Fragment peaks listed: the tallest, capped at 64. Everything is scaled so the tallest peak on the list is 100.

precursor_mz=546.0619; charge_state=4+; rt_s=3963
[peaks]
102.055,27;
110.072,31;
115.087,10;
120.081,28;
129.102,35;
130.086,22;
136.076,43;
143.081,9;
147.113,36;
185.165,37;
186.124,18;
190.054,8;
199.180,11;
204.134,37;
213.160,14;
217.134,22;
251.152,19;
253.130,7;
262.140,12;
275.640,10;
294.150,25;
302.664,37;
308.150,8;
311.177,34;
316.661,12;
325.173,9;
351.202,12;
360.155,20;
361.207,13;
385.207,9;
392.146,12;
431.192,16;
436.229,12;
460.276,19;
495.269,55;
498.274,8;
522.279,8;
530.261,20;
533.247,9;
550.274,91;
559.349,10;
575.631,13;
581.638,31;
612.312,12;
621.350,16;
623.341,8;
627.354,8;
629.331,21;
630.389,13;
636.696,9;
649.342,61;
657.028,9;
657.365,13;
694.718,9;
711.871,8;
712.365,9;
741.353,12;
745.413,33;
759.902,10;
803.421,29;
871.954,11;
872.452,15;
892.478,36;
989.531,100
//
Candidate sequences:
  VLLIHSGGYSQRLPNASALGK (fairly confident, 90%)
PTMs: none; Chemical formula: C97H161N29O28; Precursor mass error: +5.5 ppm; Bond coverage: 8 of 20; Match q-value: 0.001; Order not fixed by the main ion series: G7-Y9, S10-L19
What each peak is:
110.072	imm(H)
129.102	y1-H2O
130.086	y1-NH3
136.076	imm(Y)
147.113	y1
185.165	a2
186.124	y2-H2O
204.134	y2
213.160	b2
581.638	y17^3
621.350	y12^2
657.028	y19^3
657.365	y19^3 isotope
694.718	y20^3
759.902	y15^2
803.421	y16^2
871.954	y17^2
872.452	y17^2 isotope
989.531	b19^2

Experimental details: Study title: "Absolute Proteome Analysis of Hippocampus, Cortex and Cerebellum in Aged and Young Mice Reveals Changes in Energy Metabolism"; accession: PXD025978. The sample derives from Mus musculus. Experimental condition: strain: C57BL/10J; extract: SDS lysate, MED FASP LysC and trypsin digest. Enzymatic digestion was performed using trypsin. Spectra from Q Exactive HF, fragmentation method HCD.